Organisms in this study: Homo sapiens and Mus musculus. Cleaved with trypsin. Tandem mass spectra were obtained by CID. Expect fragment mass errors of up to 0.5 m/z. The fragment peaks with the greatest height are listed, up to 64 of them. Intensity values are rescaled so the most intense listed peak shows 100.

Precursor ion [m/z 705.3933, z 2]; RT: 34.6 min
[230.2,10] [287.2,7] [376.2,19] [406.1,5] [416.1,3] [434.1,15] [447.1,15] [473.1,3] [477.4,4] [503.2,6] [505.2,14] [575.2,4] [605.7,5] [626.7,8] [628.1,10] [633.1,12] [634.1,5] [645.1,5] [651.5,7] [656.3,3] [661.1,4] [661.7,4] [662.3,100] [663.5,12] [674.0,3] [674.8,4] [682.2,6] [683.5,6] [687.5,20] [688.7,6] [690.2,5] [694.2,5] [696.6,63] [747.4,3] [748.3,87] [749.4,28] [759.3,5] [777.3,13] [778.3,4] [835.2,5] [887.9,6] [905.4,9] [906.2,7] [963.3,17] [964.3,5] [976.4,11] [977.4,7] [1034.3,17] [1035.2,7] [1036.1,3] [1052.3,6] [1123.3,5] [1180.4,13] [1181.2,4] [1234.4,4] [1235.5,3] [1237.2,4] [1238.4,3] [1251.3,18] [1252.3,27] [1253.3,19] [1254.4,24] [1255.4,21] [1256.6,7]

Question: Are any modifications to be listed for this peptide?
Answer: Yes, this peptide has a TMT 6/10/11-plex tag on the N-terminus and a TMT 6/10/11-plex tag on K9.

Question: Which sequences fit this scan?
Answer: (tmt)-GFAQDSQAK(tmt) (confidence 99%)

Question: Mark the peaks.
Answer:
287.2: b1
376.2: y1
406.1: a2
416.1: b2-18
434.1: b2
447.1: y2
505.2: b3
575.2: y3
633.1: b4
634.1: b4 M+1
662.3: y4
663.5: y4 M+1
696.6: precursor-18^2
748.3: b5
749.4: b5 M+1
759.3: y5-18
777.3: y5
778.3: y5 M+1
835.2: b6
905.4: y6
906.2: y6 M+1
963.3: b7
964.3: b7 M+1
976.4: y7
977.4: y7 M+1
1034.3: b8
1035.2: b8 M+1